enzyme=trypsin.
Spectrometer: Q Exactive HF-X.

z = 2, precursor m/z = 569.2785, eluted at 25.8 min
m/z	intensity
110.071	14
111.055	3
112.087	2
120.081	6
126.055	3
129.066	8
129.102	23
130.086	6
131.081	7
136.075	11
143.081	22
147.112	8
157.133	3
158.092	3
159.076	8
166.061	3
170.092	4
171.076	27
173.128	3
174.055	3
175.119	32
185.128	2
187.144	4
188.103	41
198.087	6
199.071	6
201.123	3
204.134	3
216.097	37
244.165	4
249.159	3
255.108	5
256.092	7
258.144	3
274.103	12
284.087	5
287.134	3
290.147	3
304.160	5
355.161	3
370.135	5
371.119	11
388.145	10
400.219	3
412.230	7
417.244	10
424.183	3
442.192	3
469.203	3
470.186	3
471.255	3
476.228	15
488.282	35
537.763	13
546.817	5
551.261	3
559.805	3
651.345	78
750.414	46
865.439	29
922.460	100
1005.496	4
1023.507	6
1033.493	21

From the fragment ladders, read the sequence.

A precursor at m/z 569.2785 with charge 2+ means a neutral mass of 1136.542 Da.

y series (read from the C-terminus; start 19.018, water plus a proton):
y1 175.119: +156.101 = R
y2 304.160: +129.041 = E
y3 417.244: +113.084 = L/I
y4 488.282: +71.038 = A
y5 651.345: +163.063 = Y
y6 750.414: +99.069 = V
y7 865.439: +115.025 = D
y8 922.460: +57.021 = G
y9 1023.507: +101.047 = T
From: last y ion; to: whole peptide (MH+); difference: 114.04 = N

b ladder as read from the N-terminus, with a proton (1.007) as the base:
b2 216.097: +215.090 = possibly N + T, or Q + S (order not shown)
b4 388.145: +172.048 = possibly D + G (order not shown)

The peptide that matches is NTGDVYALER, with a calculated mass of 1136.546 Da. The masses do not tell L from I, so that choice is not read from the ladders.

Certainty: 0.99
Identified fragments:
112.087  R-NH3 immonium
131.081  int(TG-CO)
136.075  Y immonium
157.133  int(AL-CO)
158.092  y1-NH3
159.076  int(TG)
175.119  y1
185.128  int(AL)
188.103  a2
198.087  b2-H2O
199.071  b2-NH3
216.097  b2
255.108  b3-H2O
256.092  b3-NH3
274.103  int(TGD)
287.134  y2-NH3
304.160  y2
370.135  b4-H2O
371.119  b4-NH3
388.145  b4
400.219  y3-NH3
417.244  y3
469.203  b5-H2O
470.186  b5-NH3
471.255  y4-NH3
488.282  y4
651.345  y5
750.414  y6
865.439  y7
922.460  y8
1005.496  y9-H2O
1023.507  y9